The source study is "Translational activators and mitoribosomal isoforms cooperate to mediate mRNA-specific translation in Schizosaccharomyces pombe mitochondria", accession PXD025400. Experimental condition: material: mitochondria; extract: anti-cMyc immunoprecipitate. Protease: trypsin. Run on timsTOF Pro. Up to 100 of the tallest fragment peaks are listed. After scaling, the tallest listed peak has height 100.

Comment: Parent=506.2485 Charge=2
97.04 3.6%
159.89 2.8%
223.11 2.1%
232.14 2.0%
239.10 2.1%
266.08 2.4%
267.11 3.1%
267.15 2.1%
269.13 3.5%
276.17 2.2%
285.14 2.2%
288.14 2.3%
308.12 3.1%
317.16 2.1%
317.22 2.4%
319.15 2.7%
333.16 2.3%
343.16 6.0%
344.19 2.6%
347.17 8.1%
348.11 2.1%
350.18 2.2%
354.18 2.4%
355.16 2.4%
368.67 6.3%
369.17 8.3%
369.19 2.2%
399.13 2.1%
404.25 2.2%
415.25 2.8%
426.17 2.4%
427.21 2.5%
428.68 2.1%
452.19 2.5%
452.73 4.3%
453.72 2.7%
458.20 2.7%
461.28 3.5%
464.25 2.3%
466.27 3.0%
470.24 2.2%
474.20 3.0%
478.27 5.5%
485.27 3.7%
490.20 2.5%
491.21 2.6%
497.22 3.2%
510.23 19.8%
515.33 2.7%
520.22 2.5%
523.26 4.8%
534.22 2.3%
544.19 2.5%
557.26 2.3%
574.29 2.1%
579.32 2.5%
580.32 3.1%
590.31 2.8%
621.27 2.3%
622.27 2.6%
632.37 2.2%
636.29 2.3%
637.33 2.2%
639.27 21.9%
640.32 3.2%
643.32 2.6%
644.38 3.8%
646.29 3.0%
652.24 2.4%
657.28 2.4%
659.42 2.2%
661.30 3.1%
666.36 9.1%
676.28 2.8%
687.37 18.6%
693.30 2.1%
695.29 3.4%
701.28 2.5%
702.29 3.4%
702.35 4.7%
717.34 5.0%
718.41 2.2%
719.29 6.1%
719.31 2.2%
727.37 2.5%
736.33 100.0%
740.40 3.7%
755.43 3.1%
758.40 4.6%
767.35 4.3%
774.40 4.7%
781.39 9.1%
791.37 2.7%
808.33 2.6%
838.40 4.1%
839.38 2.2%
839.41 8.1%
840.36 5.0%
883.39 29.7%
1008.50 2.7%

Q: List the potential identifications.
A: KFPEYDGR (confident, 99%)

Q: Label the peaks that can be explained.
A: y2 = 232.14, b2 = 276.17, b5^2 = 333.16, y3 = 347.17, y4 = 510.23, y5-H2O = 621.27, y5 = 639.27, y6-NH3 = 719.29, y6 = 736.33, y7 = 883.39